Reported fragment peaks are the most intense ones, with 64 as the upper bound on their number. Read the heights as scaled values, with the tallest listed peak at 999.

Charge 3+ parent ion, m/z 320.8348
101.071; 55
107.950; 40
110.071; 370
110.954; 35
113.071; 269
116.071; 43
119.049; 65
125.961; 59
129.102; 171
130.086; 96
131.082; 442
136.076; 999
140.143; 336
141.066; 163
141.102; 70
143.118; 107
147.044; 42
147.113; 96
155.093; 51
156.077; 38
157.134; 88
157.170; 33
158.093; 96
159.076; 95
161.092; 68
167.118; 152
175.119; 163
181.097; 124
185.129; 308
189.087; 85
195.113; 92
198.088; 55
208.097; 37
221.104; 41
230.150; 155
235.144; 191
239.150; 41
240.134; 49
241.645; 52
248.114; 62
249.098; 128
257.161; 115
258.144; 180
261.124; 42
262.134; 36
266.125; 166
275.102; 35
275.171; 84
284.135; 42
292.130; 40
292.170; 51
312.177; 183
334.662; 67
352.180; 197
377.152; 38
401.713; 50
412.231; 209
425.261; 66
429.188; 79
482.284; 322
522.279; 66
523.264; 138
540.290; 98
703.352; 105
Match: (+57.02)-TVYQHQK - 0.85; or none of these - 0.15
Elemental formula: C42H65N13O13; Mass error: +0.1 ppm; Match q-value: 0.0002; Source protein: Alpha-S2-casein (CSN1S2, P02663); Protein's organism: Bos taurus; Residues the ladder does not order: none
Ions assigned:
101.071; 55 <immonium Q>
107.950; 40 <n/a>
110.071; 370 <immonium H>
110.954; 35 <n/a>
113.071; 269 <n/a>
116.071; 43 <n/a>
119.049; 65 <n/a>
125.961; 59 <n/a>
129.102; 171 <y(1)-H2O>
130.086; 96 <y(1)-NH3>
131.082; 442 <a(1)>
136.076; 999 <immonium Y>
140.143; 336 <n/a>
141.066; 163 <n/a>
141.102; 70 <n/a>
143.118; 107 <n/a>
147.044; 42 <n/a>
147.113; 96 <y(1)>
155.093; 51 <n/a>
156.077; 38 <n/a>
157.134; 88 <n/a>
157.170; 33 <n/a>
158.093; 96 <n/a>
159.076; 95 <b(1)>
161.092; 68 <n/a>
167.118; 152 <n/a>
175.119; 163 <n/a>
181.097; 124 <n/a>
185.129; 308 <n/a>
189.087; 85 <n/a>
195.113; 92 <n/a>
198.088; 55 <n/a>
208.097; 37 <n/a>
221.104; 41 <n/a>
230.150; 155 <a(2)>
235.144; 191 <n/a>
239.150; 41 <n/a>
240.134; 49 <b(2)-H2O>
241.645; 52 <n/a>
248.114; 62 <n/a>
249.098; 128 <n/a>
257.161; 115 <y(2)-H2O>
258.144; 180 <b(2)>
261.124; 42 <n/a>
262.134; 36 <y(4)-NH3^2>
266.125; 166 <int(QH)>
275.102; 35 <n/a>
275.171; 84 <y(2)>
284.135; 42 <n/a>
292.130; 40 <int(YQ)>
292.170; 51 <n/a>
312.177; 183 <n/a>
334.662; 67 <b(5)-H2O^2>
352.180; 197 <y(5)^2>
377.152; 38 <n/a>
401.713; 50 <y(6)^2>
412.231; 209 <y(3)>
425.261; 66 <n/a>
429.188; 79 <int(YQH)>
482.284; 322 <n/a>
522.279; 66 <y(4)-H2O>
523.264; 138 <y(4)-NH3>
540.290; 98 <y(4)>
703.352; 105 <y(5)>

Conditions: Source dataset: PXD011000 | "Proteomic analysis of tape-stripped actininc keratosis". This sample is of Homo sapiens origin. Sample conditions: material: skin stratum corneum (tape strip); clinical group: actinic keratosis lesion. Protease used: trypsin. The spectra come from Q Exactive, and fragmentation was by HCD.